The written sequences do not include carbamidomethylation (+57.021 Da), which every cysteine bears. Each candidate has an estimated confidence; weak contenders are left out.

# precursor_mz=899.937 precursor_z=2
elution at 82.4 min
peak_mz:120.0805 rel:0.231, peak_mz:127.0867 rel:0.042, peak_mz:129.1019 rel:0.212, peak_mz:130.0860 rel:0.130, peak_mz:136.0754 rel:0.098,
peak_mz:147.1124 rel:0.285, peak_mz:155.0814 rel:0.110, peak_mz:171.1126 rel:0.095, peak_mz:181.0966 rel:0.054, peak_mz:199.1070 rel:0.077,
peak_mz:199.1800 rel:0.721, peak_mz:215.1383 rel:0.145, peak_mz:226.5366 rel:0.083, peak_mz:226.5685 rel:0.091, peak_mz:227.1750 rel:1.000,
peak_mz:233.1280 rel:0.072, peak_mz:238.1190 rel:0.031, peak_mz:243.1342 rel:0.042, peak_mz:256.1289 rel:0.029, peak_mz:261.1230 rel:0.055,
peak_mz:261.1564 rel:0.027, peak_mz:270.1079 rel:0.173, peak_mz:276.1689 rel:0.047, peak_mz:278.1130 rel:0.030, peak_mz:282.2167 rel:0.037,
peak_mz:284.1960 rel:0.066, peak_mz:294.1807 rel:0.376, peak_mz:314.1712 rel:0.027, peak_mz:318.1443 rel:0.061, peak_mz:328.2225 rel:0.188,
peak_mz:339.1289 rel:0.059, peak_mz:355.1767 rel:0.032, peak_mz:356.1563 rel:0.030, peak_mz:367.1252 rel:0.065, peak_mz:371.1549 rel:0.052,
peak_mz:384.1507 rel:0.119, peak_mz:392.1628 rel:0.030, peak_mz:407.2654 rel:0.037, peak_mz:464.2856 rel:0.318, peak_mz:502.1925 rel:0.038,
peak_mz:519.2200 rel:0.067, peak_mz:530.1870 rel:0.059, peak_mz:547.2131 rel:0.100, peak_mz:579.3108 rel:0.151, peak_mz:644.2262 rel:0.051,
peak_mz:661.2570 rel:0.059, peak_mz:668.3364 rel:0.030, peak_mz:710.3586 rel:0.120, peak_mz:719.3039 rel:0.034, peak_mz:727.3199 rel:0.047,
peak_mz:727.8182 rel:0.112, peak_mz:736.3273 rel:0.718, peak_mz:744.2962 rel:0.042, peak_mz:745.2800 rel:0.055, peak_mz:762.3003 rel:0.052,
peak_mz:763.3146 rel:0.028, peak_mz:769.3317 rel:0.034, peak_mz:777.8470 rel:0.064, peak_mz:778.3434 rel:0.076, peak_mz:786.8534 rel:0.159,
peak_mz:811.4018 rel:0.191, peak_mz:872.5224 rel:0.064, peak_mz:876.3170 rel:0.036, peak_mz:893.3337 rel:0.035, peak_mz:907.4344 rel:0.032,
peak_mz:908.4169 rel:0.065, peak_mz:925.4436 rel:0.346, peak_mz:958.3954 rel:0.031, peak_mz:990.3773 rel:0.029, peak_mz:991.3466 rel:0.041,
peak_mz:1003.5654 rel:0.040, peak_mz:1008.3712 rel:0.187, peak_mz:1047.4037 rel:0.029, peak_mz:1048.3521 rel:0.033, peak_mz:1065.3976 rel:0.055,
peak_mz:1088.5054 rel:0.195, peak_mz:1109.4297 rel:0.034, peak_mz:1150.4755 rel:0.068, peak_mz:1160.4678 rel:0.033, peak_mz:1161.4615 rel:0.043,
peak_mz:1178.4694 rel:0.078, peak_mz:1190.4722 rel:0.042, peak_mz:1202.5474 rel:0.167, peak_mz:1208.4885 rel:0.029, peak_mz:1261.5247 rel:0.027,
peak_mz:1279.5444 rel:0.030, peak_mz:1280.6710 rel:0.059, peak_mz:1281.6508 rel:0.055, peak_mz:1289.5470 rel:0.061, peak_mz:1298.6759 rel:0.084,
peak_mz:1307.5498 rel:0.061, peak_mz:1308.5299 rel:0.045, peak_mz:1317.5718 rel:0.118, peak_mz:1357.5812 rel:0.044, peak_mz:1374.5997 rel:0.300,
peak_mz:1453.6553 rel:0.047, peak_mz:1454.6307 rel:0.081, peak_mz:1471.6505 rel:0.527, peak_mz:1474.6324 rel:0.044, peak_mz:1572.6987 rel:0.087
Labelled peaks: 120.08: imm(F); 127.09: internal-PG-CO; 129.10: y(1)-H2O; 130.09: y(1)-NH3; 136.08: imm(Y); 147.11: y(1); 155.08: internal-PG; 171.11: internal-GL; 181.10: internal-TP-H2O; 199.11: internal-TP; 199.18: a(2); 215.14: internal-LT; 227.18: b(2); 238.12: internal-TPG-H2O; 256.13: internal-TPG; 270.11: internal-PGD; 276.17: y(2)-H2O; 278.11: internal-NY; 294.18: y(2); 328.22: b(3); 371.15: internal-TPGD; 384.15: internal-PGDN; 407.27: y(3); 464.29: y(4); 547.21: internal-PGDNY; 579.31: y(5); 661.26: internal-PGDNYN; 710.36: y(6); 727.32: y(13)-H2O++; 727.82: y(13)-NH3++; 736.33: y(13)++; 777.85: y(14)-H2O++; 778.34: y(14)-NH3++; 786.85: y(14)++; 811.40: y(7); 907.43: y(8)-H2O; 908.42: y(8)-NH3; 925.44: y(8); 1088.51: y(9); 1202.55: y(10); 1317.57: y(11); 1357.58: y(12)-NH3; 1374.60: y(12); 1454.63: y(13)-NH3; 1471.65: y(13); 1572.70: y(14)
First choice: ILTPGDNYNTMDGLFK
Estimated confidence: firm
Lower-ranked matches: -
Mods: none | Bond coverage: 14 of 15 | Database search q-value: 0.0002 | From protein: Maltose-binding periplasmic protein (Ferpe_0984, H9UC51) | Stretches of unproven order: none

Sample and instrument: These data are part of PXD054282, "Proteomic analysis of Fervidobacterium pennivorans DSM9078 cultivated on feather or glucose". Sample from Fervidobacterium pennivorans DSM 9078. Proteolytic enzyme: trypsin. Instrument for these spectra: Orbitrap Exploris 480.